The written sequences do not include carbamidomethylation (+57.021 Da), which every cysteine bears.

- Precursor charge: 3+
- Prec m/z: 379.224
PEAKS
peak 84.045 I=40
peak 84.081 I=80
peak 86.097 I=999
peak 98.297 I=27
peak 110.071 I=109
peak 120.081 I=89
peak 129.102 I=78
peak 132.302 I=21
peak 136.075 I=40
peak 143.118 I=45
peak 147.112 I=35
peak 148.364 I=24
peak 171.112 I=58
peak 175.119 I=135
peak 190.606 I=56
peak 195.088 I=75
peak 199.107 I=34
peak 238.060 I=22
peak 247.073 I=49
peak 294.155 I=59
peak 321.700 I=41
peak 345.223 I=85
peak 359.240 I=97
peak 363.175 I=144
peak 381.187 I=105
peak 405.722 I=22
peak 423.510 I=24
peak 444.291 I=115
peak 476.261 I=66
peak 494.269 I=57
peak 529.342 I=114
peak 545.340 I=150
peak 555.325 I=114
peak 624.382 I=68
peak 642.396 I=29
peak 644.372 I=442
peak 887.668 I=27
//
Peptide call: HGVSIPTVAVR (99%)
Order not fixed by the main ion series: H1-G2, A9-V10
Peak identities: 86.097 (imm(L/I)), 545.340 (y(5)), 363.175 (b(4)-H2O), 175.119 (y(1)), 444.291 (y(4)), 110.071 (imm(H)), 381.187 (b(4)), 345.223 (y(3)), 195.088 (b(2)), 624.382 (y(6)-H2O), 476.261 (b(5)-H2O), 294.155 (b(3)), 171.112 (VA internal), 494.269 (b(5)), 143.118 (VA-CO internal), 321.700 (y(6)^2+), 199.107 (PT internal), 642.396 (y(6))

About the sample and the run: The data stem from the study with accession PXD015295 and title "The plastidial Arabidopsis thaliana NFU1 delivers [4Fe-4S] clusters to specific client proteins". Biological source: Arabidopsis thaliana. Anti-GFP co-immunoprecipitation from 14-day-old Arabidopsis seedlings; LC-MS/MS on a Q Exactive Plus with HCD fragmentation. The sample: material: seedlings; time: 14 days; extract: anti-GFP co-immunoprecipitate. Digestion: trypsin. The peak lists were processed by MaxQuant, which moves fragments of known charge to their 1+ m/z.